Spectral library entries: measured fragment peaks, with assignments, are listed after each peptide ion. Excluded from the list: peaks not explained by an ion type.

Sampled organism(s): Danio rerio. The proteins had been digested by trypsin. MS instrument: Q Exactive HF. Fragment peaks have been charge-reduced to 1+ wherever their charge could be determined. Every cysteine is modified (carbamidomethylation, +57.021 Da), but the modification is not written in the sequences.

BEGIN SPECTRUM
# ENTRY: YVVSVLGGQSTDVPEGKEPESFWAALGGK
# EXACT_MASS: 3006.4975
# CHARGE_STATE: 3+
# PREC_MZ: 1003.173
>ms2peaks
235.145,33 "a2"
242.150,5 "ALG internal"
261.156,8 "y3"
263.140,48 "b2"
268.166,11 "VVS-18 internal"
286.176,4 "VVS internal"
356.194,4 "LGGQ internal"
362.208,7 "b3"
374.240,6 "y4"
431.230,28 "b4-18"
445.275,5 "y5"
449.242,8 "b4"
516.316,4 "y6"
530.298,16 "b5-18"
702.392,5 "y7"
901.449,10 "y17^2+"
971.977,3 "b19^2+"
1162.590,22 "y11"
1165.559,3 "y23-17^2+"
1174.074,22 "y23^2+"
1206.588,3 "b12"
1291.636,9 "y12"
1323.647,16 "y26^2+"
1373.171,3 "y27^2+"
1702.843,100 "y16"
2290.091,17 "y22"
2460.211,66 "y24"
END SPECTRUM
Chance of being right: 0.99